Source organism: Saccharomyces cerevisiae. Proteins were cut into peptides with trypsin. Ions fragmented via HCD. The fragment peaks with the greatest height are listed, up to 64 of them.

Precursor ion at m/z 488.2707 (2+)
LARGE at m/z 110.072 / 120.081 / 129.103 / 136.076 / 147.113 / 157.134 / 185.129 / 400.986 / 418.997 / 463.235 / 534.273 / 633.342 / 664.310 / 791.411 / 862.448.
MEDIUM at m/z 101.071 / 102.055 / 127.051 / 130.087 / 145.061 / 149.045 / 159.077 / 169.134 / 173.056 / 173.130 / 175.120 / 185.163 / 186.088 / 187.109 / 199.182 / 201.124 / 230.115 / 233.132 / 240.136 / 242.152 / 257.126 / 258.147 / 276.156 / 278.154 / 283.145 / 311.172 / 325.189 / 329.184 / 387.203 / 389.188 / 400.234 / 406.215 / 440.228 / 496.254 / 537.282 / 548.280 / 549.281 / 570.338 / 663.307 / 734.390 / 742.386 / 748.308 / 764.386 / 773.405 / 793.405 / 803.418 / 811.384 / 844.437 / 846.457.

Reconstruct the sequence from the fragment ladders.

The precursor is at m/z 488.2707, its charge is 2+, and its neutral mass is 974.527 Da.

Beginning at water plus a proton (19.018), read the y ions from the C-terminus:
y1 147.113: +128.095 = K
y2 278.154: +131.041 = M
y3 406.215: +128.061 = Q
y4 463.235: +57.020 = G
y5 534.273: +71.038 = A
y6 633.342: +99.069 = V
y7 734.390: +101.048 = T
y8 791.411: +57.021 = G
y9 862.448: +71.037 = A
Delta (MH+ - last y): 113.09 = L/I

Take a proton (1.007) as the start and read the b series from the N-terminus:
b2 185.129: +184.122 = a gap consistent with A + L/I
b3 242.152: +57.023 = G

The spectrum matches IAGTVAGQMK, whose calculated mass is 974.522 Da. Note that the steps do not separate L from I.

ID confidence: almost certain
Annotation:
- 101.071: imm. Q
- 129.103: y1-H2O+
- 130.087: y1-NH3+
- 147.113: y1+
- 157.134: a2+
- 159.077: GT internal
- 173.130: TV-CO internal
- 185.129: b2+
- 186.088: GQ internal
- 201.124: TV internal
- 230.115: AGT internal
- 240.136: GTV-H2O internal
- 242.152: b3+
- 257.126: AGQ internal
- 258.147: GTV internal
- 278.154: y2+
- 325.189: b4-H2O+
- 329.184: AGTV internal
- 387.203: y8-H2O++
- 389.188: y3-NH3+
- 406.215: y3+
- 463.235: y4+
- 534.273: y5+
- 633.342: y6+
- 734.390: y7+
- 773.405: y8-H2O+
- 791.411: y8+
- 844.437: y9-H2O+
- 862.448: y9+